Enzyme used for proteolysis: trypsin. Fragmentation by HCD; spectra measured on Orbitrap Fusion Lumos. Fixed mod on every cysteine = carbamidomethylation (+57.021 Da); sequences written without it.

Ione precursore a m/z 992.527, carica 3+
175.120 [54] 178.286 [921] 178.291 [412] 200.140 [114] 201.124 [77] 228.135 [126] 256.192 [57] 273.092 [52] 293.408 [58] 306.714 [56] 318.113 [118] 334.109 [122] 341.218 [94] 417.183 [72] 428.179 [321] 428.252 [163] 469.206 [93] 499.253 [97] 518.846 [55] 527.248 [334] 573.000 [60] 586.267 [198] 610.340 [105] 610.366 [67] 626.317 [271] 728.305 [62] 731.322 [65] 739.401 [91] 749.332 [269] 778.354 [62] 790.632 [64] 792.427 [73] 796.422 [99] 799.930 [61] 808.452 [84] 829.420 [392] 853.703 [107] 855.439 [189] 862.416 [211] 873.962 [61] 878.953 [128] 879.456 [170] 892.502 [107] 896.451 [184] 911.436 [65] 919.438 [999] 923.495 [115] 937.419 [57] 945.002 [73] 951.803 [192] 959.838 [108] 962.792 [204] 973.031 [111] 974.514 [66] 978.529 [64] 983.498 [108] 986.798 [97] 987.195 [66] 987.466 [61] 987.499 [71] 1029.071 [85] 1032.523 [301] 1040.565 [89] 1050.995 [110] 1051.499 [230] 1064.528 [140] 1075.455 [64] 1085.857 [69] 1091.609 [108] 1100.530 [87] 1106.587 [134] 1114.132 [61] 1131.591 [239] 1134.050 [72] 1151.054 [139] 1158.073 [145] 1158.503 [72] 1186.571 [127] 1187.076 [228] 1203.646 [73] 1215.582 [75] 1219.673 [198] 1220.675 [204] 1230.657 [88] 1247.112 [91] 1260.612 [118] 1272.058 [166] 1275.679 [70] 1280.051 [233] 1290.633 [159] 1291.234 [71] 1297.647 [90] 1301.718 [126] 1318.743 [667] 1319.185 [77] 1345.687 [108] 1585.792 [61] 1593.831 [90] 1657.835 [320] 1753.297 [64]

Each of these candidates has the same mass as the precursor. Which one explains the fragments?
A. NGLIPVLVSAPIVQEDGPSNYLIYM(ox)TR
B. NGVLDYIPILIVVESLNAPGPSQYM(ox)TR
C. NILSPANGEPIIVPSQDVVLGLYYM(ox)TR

The answer is C. Matched b and y ions per candidate: 2 for A, 3 for B and 20 for C.

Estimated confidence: 99%
Matched peaks: 175.120 y1; 586.267 y4; 749.332 y5; 862.416 y6; 919.438 y7; 1032.523 y8; 1131.591 y9; 1230.657 y10; 1345.687 y11; 1657.835 y14; 829.420 y14^2; 878.953 y15^2; 1040.565 y18^2; 228.135 b2; 341.218 b3; 428.252 b4; 896.451 b9; 1106.587 b11; 1219.673 b12; 1318.743 b13; 731.322 y5-18; 855.439 y7-64; 1593.831 y14-64; 1301.718 b13-17; 200.140 a2; 428.179 PSQD internal; 469.206 PANGE internal; 527.248 PSQDV internal; 626.317 PSQDVV internal; 879.456 y15^2 iso1; 1220.675 b12 iso1